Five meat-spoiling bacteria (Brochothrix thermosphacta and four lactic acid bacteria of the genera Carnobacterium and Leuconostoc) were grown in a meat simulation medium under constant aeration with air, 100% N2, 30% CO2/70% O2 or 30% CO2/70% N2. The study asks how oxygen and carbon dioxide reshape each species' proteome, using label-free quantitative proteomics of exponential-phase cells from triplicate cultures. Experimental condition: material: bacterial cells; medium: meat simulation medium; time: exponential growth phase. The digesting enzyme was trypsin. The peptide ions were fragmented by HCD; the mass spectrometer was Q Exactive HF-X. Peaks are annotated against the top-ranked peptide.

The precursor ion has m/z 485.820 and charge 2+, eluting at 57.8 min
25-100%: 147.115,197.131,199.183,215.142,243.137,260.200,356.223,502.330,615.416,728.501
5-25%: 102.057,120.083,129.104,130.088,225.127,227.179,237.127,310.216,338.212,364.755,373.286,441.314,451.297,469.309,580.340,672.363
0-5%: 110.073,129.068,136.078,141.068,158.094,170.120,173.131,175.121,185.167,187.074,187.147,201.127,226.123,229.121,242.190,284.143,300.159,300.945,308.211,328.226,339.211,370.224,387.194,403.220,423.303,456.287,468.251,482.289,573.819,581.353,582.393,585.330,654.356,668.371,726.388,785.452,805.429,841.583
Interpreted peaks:
147.115 → y1+
260.200 → y2+
373.286 → y3+
502.330 → y4+
615.416 → y5+
308.211 → y5++
728.501 → y6+
364.755 → y6++
841.583 → y7+
243.137 → b2+
356.223 → b3+
469.309 → b4+
129.104 → y1-H2O+
130.088 → y1-NH3+
242.190 → y2-H2O+
225.127 → b2-H2O+
338.212 → b3-H2O+
451.297 → b4-H2O+
580.340 → b5-H2O+
102.057 → a1+
215.142 → a2+
328.226 → a3+
441.314 → a4+
199.183 → internal LI-CO
227.179 → internal LI
Rank 1: ELILEIIK
How sure: 99%
PTMs: none
Monoisotopic mass: 969.6110 Da
Explained intensity: 77%
Backbone bonds with an ion: 7 of 7
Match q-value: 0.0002
Protein's organism: Brochothrix thermosphacta
Observed mass: 969.625 Da